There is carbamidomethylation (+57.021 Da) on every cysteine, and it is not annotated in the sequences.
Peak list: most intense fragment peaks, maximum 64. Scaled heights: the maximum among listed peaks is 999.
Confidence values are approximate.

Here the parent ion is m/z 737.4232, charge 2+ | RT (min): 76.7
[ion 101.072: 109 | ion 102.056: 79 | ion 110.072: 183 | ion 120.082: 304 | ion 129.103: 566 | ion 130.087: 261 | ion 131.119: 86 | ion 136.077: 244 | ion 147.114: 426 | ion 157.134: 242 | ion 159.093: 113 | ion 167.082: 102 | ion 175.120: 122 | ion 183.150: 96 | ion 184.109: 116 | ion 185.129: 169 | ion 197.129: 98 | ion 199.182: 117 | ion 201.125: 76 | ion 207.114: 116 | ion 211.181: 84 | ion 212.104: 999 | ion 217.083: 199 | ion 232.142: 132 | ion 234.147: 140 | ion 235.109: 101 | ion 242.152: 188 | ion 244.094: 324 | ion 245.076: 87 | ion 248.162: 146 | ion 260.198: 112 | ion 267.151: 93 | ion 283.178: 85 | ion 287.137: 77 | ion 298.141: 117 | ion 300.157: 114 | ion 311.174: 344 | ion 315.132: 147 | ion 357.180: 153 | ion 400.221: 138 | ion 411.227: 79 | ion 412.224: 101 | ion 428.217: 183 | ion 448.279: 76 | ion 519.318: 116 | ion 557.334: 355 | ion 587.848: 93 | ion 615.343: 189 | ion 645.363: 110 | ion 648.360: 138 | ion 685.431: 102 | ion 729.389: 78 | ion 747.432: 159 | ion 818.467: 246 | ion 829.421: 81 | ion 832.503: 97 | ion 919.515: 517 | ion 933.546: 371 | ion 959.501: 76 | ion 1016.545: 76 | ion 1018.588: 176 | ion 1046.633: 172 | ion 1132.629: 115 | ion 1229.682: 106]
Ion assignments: 102.056: imm(E); 120.082: imm(F); 129.103: y1-H2O; 130.087: y1-NH3; 147.114: y1; 157.134: a2; 185.129: b2; 242.152: GAI internal; 244.094: ADG internal; 260.198: y2; 298.141: PEA internal; 300.157: b3; 315.132: ADGA internal; 357.180: b4; 400.221: a5; 411.227: PEAL internal; 428.217: b5; 557.334: y5; 587.848: y11++; 645.363: y12++; 685.431: y6; 832.503: y7; 933.546: y8; 1046.633: y9
Putative peptide: LADGAITFKPEALK, 99%
Elemental formula: C68H112N16O20 | Theoretical neutral mass: 1472.8239 Da | Explained intensity: 44% | Bonds covered: 10 of 13 | Source protein: DUF1682 family protein (CAALFM_C207010WA, A0A1D8PHU4) | Order taken from the database: L1-A2, P10-A12
Likely also present: DEPNVTAVEATVTK, 2+, precursor 737.38. Ions: 245.076: b2; 248.162: y2; 448.279: y4; 519.318: y5; 648.360: y6; 747.432: y7; 818.467: y8; 919.515: y9; 1018.588: y10; 1132.629: y11; 1229.682: y12

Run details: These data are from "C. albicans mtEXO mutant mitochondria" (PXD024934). Taxon: Candida albicans. Sample conditions: material: isolated mitochondria; extract: FASP trypsin digest. The digestion used trypsin. The spectra come from LTQ Orbitrap Elite, and fragmentation was by HCD.